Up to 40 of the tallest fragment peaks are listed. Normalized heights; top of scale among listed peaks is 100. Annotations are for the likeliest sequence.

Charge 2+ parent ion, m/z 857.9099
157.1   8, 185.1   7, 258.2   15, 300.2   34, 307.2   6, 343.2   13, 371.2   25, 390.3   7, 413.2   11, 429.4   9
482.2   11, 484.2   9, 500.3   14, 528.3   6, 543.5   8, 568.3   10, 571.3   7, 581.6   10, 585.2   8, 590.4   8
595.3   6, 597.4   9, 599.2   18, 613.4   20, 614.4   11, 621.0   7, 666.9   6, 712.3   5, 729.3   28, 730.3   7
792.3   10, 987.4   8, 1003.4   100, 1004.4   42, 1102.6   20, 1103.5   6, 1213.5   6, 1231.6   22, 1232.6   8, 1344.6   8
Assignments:
- y3, 390.3
- y5, 590.4
- y7, 792.3
- y9, 1003.4
- y10, 1102.6
- y11, 1231.6
- y12, 1344.6
- b2, 185.1
- b3, 300.2
- b4, 371.2
- b5, 484.2
- b6, 613.4
- b7, 712.3
- y2-H2O, 258.2
- y11-H2O, 1213.5
- b6-H2O, 595.3
- a2, 157.1
- a4, 343.2
- a6, 585.2
- y9 M+1, 1004.4
- y10 M+1, 1103.5
- y11 M+1, 1232.6
First choice: LADALEVPNSDEANQ(deam)K (prob. 0.75); or LADALEVPNSDEAN(deam)QK (prob. 0.20)
Protein match: Chemotaxis protein CheA (Ccel_2027, B8I3N0); Location: 613-628; Taxon: Ruminiclostridium cellulolyticum; Neutral mass: 1713.805 Da

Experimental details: Sample conditions: organism: Ruminiclostridium cellulolyticum + Desulfovibrio vulgaris + Methanospirillum hungatei + Methanosaeta concilii; strain: H10 + Hildenborough + JF-1 + GP6; material: cells (quad-culture cell pellet); medium: modified VM medium with 10 g/L cellulose. The sample was digested using trypsin. Instrument and fragmentation method: LTQ Orbitrap Elite, HCD. Fragment tolerance: 0.5 m/z.